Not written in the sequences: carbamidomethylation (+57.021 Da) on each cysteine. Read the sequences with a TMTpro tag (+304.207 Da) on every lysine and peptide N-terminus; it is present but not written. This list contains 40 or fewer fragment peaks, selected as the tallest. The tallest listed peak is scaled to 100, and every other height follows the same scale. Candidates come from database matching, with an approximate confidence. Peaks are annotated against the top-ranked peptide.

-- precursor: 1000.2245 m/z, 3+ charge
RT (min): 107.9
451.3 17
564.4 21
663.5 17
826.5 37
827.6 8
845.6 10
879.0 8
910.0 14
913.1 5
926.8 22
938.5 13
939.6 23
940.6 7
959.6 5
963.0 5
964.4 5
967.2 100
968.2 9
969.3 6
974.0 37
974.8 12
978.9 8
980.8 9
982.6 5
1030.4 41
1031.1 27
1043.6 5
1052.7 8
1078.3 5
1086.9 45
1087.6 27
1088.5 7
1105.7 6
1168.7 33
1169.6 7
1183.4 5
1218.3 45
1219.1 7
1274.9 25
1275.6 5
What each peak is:
mz,ion
1086.9,b14 2+
1218.3,b16 2+
1030.4,b13 2+
974.0,b12 2+
826.5,y4
1168.7,b15 2+
1274.9,b17 2+
939.6,y5
564.4,y2
451.3,y1
663.5,y3
910.0,b10 2+
938.5,b11 2+
845.6,b9 2+
827.6,y4 isotope
1052.7,y6
940.6,y5 isotope
1105.7,y7-H2O
Best match: DKDDELSFMEGAIIYVIK [almost certain, 99%]
Molecular formula: C118[13C]21H223N23[15N]6O40S
Error: -1.3 ppm
Explained intensity: 58%
Bonds covered: 9 of 17
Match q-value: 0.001
From protein: Abl interactor 1 (ABI1, Q8IZP0)
Position in protein: 460-477
Organism: Homo sapiens
Neutral mass: 2997.652 Da

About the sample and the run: Organism(s): Homo sapiens. Conditions of this sample: material: retina (macular punch inferior to fovea); mixed in multiplex: post-mortem interval 12 h and 18 h, 7 donors; fraction: high pH fraction 30% acetonitrile. Cleaved with trypsin. Spectra were recorded on Orbitrap Eclipse using CID fragmentation. Low-resolution MS/MS; allow 0.5 m/z on fragment masses.